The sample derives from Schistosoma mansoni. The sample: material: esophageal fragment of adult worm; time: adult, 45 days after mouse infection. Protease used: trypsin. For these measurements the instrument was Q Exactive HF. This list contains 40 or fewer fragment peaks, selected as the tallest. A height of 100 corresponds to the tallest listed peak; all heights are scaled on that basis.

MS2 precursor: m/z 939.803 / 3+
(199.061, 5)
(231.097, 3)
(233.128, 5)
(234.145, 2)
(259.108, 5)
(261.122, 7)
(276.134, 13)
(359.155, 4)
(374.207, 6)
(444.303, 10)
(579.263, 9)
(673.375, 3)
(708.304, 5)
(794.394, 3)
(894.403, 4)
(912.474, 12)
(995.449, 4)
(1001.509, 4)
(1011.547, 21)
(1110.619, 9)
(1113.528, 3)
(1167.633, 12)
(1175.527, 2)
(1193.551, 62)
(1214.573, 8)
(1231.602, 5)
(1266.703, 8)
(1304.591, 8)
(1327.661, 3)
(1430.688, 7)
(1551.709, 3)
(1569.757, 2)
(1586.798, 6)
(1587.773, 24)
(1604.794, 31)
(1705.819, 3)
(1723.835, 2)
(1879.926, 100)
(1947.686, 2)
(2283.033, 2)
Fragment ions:
y2: 234.145
internal-TEQ: 359.155
y5: 579.263
y6: 708.304
y8: 894.403
b8: 912.474
y9: 995.449
b9: 1011.547
b10: 1110.619
b11: 1167.633
y11: 1193.551
b12: 1266.703
y12-NH3: 1304.591
y14: 1551.709
Putative IDs:
#1 KAIQENVEVVGVTEQPTTSVESEESK - good, 90%
Formula: C118H197N31O48
Matched intensity: 38%
Cleavages seen: 11 of 25
Protein match: LLGL domain-containing protein (A0A5K4FD99)
Location: 918-943
Species: Schistosoma mansoni
Probably co-isolated: FQPYLTEAQENDLRR [z=2] - b2 276.134, y3 444.303, y5 673.375, y8 1001.509, y10 1231.602, y13 1604.794, b14 1705.819